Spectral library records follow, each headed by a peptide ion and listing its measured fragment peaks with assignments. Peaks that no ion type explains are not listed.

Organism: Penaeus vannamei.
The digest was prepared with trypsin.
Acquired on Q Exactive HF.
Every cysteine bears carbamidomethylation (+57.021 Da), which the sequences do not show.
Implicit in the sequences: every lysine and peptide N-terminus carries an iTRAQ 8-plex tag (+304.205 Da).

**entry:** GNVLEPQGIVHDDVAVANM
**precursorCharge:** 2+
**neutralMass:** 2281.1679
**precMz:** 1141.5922
n,mass/charge,Relative intensity,Ion
1,110.071,36,immonium H
2,226.118,5,PQ internal
3,264.101,5,y2
4,283.139,9,PQG internal
5,362.227,16,b1
6,368.119,19,HDD internal
7,396.222,5,PQGI internal
8,401.164,5,DDVA internal
9,467.188,21,VHDD internal
10,476.270,31,b2
11,547.344,16,a3
12,575.338,42,b3
13,688.423,33,b4
14,724.908,13,b11++
15,782.422,19,b12++
16,789.472,9,a5
17,817.465,100,b5
18,831.426,7,b13-NH3++
19,839.935,74,b13++
20,889.470,38,b14++
21,916.480,8,b15-NH3++
22,924.988,50,b15++
23,971.423,6,y9
24,974.528,12,b16++
25,1042.568,10,b7
26,1099.598,13,b8
27,1212.683,22,b9
28,1311.752,23,b10
29,1465.713,5,y14
END
Match confidence: secure

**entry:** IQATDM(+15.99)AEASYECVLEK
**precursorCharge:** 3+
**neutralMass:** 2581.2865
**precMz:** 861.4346
n,mass/charge,Relative intensity,Ion
1,102.055,18,immonium E
2,133.043,15,immonium C(cam)
3,136.075,100,immonium Y
4,418.293,62,b1
5,451.314,83,y1
6,546.353,23,b2
7,562.348,13,y2-H2O
8,580.360,48,y2
9,617.387,15,b3
10,693.442,49,y3
11,718.433,15,b4
12,833.470,30,b5
13,952.534,13,y5
14,1051.532,13,b7
END
Match confidence: secure

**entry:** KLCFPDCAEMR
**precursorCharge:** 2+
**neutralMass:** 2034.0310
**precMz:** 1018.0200
n,mass/charge,Relative intensity,Ion
1,112.087,6,immonium R-NH3
2,158.092,7,y1-NH3
3,175.119,47,y1
4,289.133,6,y2-NH3
5,306.159,56,y2
6,361.117,7,CAE internal
7,506.239,7,y4
8,649.246,7,y5-NH3
9,666.270,100,y5
10,685.389,6,b6++
11,709.509,8,a1
12,737.502,46,b1
13,850.584,11,b2
14,861.324,5,y7-NH3
15,865.438,6,b9++
16,878.353,30,y7
17,1009.502,8,precursor-NH3++
18,1025.420,13,y8
19,1129.694,5,a4
20,1157.685,7,b4
21,1185.452,23,y9
22,1298.529,39,y10
23,1369.767,14,b6
24,1729.858,6,b9
END
Match confidence: secure

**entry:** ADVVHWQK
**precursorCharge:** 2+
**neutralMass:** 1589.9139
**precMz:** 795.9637
n,mass/charge,Relative intensity,Ion
1,110.071,5,immonium H
2,305.210,14,intact tag
3,348.253,12,a1
4,376.247,100,b1
5,413.737,3,b5++
6,451.316,14,y1
7,491.275,33,b2
8,562.350,9,a3
9,570.807,4,b7++
10,579.375,7,y2
11,590.344,21,b3
12,661.418,3,a4
13,689.414,24,b4
14,765.458,12,y3
15,787.450,3,precursor-NH3++
16,798.473,5,a5
17,826.472,15,b5
18,902.516,13,y4
19,984.554,3,y5-NH3
20,1001.578,5,y5
21,1012.546,6,b6
22,1100.648,5,y6
23,1140.606,6,b7
24,1215.679,3,y7
END
Match confidence: secure